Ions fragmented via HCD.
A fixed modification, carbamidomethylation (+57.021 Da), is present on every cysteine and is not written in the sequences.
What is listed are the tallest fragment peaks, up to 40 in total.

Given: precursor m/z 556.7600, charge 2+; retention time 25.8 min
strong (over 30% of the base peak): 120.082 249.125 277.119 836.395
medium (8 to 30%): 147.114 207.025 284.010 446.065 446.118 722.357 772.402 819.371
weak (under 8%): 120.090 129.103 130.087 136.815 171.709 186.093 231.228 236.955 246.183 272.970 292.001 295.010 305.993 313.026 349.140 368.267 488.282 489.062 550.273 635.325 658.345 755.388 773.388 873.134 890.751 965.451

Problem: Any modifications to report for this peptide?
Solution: Yes, it carries oxidation on M5.

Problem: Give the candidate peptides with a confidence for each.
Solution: FENSM(ox)NQVK (99%)

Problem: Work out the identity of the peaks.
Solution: 120.082 (immonium F), 129.103 (y_1-H2O), 130.087 (y_1-NH3), 147.114 (y_1), 246.183 (y_2), 249.125 (a_2), 277.119 (b_2), 488.282 (y_4), 635.325 (y_5), 722.357 (y_6), 772.402 (y_7-CH4SO), 819.371 (y_7-NH3), 836.395 (y_7), 965.451 (y_8)